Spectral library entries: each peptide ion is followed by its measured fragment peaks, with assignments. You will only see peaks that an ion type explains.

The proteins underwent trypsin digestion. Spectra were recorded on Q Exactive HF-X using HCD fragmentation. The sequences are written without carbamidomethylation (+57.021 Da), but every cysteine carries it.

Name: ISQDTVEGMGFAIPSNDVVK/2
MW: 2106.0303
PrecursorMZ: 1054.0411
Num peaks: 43
101.073 4 immonium Q
129.104 3 y1-H2O
130.088 2 y1-NH3
147.115 6 y1
201.127 3 b2
216.101 3 SQ internal
229.122 2 VE internal
244.096 4 QD internal
246.184 3 y2
298.144 4 DTV-H2O internal
311.177 3 b3-H2O
316.153 2 DTV internal
329.187 2 b3
331.130 7 SQD internal
345.254 2 y3
414.167 11 PSND internal
432.177 4 SQDT internal
444.209 6 b4
460.284 2 y4
513.237 16 PSNDV internal
527.253 5 b5-H2O
545.265 4 b5
612.308 7 PSNDVV internal
626.325 6 b6-H2O
741.394 3 y7-NH3
755.367 3 b7-H2O
758.414 100 y7
773.377 3 b7
871.503 11 y8
933.444 5 a9
942.538 12 y9
961.443 3 b9
1018.457 2 b10
1045.525 2 p-NH3(2+)
1089.608 5 y10
1146.631 20 y11
1218.556 2 b12-H2O
1236.578 3 b12
1331.638 2 b13-H2O
1334.693 15 y13
1445.729 2 y14-H2O
1463.742 11 y14
1562.799 3 y15
Reliability: 0.99

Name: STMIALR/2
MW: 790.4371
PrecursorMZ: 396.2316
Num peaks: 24
104.055 45 immonium M
112.088 3 immonium R-NH3
157.135 4 IA-CO internal
158.094 6 y1-NH3
161.094 38 a2
171.079 10 b2-H2O
175.122 38 y1
185.130 4 IA internal
189.089 30 b2
205.103 6 TM-CO internal
217.139 18 MI-CO internal
233.099 5 TM internal
245.135 6 MI internal
271.180 6 y2-NH3
288.207 23 y2
302.121 18 b3-H2O
316.172 3 MIA internal
320.131 3 b3
342.216 8 y3-NH3
359.245 61 y3
387.230 15 p-H2O(2+)
472.331 83 y4
603.373 100 y5
704.422 4 y6
Reliability: 0.99

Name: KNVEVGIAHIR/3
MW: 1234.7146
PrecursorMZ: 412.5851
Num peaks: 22
102.057 55 immonium E
110.073 24 immonium H
175.121 53 y1
213.138 27 y3(2+)
226.122 9 b2-NH3
248.656 27 y4(2+)
271.181 8 y2-NH3
288.207 26 y2
325.193 8 b3-NH3
333.713 12 y6(2+)
343.166 15 NVE internal
383.244 10 y7(2+)
406.909 23 p-NH3(3+)
425.268 56 y3
438.763 8 y8-H2O(2+)
471.263 16 b4
496.306 100 y4
610.324 12 b6-NH3
627.354 32 b6
666.414 57 y6
765.484 26 y7
894.525 24 y8
Reliability: 0.99

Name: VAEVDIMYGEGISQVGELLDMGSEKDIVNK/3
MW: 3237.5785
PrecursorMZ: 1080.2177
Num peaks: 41
129.104 11 y1-H2O
143.120 23 a2
147.115 18 y1
171.115 65 b2
261.159 38 y2
300.159 100 b3
326.138 12 EVD-H2O internal
327.207 18 IVN internal
328.189 23 VDI internal
344.149 18 EVD internal
360.228 24 y3
371.232 15 a4
381.215 12 b4-H2O
399.228 28 b4
415.187 29 AEVD internal
473.317 14 y4
496.246 19 b5-H2O
514.257 51 b5
588.350 9 y5
599.350 12 a6
627.344 31 b6
716.451 9 y6
758.378 15 b7
824.431 12 y15(2+)
981.512 32 y18(2+)
989.540 21 y9
1038.052 11 y19(2+)
1066.563 47 y20(2+)
1120.585 34 y10
1131.089 17 y21(2+)
1159.602 88 y22(2+)
1235.618 29 y11
1241.120 78 y23(2+)
1306.640 76 y24(2+)
1348.694 16 y12
1363.196 18 y25(2+)
1420.701 27 y26(2+)
1461.781 13 y13
1492.746 8 b14
1493.736 10 b14 iso1
1647.841 28 y15
Reliability: 0.99

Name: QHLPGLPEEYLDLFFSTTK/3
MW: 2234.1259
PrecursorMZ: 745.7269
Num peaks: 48
102.057 16 immonium E
120.083 39 immonium F
129.104 13 y1-H2O
130.088 7 y1-NH3
136.078 100 immonium Y
147.115 19 y1
199.110 16 PE-CO internal
227.106 43 PE internal
229.122 7 LD internal
248.164 10 y2
249.101 11 b2-NH3
266.128 19 b2
268.169 8 LPG internal
349.212 18 y3
356.150 56 PEE internal
361.202 11 b3-H2O
362.188 8 b3-NH3
376.192 12 DLF internal
379.214 39 b3
392.188 10 YLD internal
436.246 32 y4
501.265 15 b9(2+)
516.267 9 b5-NH3
519.218 11 PEEY internal
533.292 10 b5
582.796 14 b10(2+)
583.316 55 y5
618.383 9 a6
623.313 13 PGLPEE internal
628.364 12 b6-H2O
629.350 25 b6-NH3
646.376 96 b6
696.852 17 b12(2+)
730.386 60 y6
786.388 14 y13-H2O(2+)
795.399 15 y13(2+)
843.470 33 y7
872.482 9 b8
940.483 8 y8-H2O
958.503 100 y8
983.507 7 b9-H2O
984.494 14 b9-NH3
1001.521 32 b9
1071.588 39 y9
1147.562 8 b10-NH3
1164.582 14 b10
1234.655 19 y10
1363.706 9 y11
Reliability: 0.99